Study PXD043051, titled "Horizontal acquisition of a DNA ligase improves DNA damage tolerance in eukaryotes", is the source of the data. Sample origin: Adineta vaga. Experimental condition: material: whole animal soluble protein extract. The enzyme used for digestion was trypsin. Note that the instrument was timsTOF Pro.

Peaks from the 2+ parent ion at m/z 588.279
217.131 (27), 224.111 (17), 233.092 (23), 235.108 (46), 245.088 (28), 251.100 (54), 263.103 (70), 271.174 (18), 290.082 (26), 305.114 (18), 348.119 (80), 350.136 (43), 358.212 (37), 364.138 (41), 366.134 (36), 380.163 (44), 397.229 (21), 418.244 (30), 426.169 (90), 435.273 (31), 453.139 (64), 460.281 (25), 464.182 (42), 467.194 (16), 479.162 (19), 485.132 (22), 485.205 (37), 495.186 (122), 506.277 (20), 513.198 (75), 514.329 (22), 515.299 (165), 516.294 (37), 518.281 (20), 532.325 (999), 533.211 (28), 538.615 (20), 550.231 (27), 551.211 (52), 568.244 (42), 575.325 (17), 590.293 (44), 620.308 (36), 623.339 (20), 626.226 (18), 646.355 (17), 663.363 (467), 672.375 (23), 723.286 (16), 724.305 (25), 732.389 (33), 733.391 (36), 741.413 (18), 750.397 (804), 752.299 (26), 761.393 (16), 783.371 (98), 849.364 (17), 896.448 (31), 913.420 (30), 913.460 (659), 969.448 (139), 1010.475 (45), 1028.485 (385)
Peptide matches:
* FDYSMPFLR	0.99
Elemental formula: C56H78N12O14S
Calculated mass: 1174.5481 Da
Explained intensity: 75%
Measured neutral mass: 1174.543 Da
Ions assigned:
233.092	YS-H2O internal
235.108	a2
251.100	YS internal
263.103	b2
271.174	y2-NH3
358.212	PFL internal
418.244	y3-NH3
426.169	b3
435.273	y3
485.205	a4
495.186	b4-H2O
513.198	b4
515.299	y4-NH3
532.325	y4
626.226	b5-H2O
663.363	y5
723.286	b6-H2O
732.389	y6-H2O
750.397	y6
913.460	y7
1010.475	y8-H2O
1028.485	y8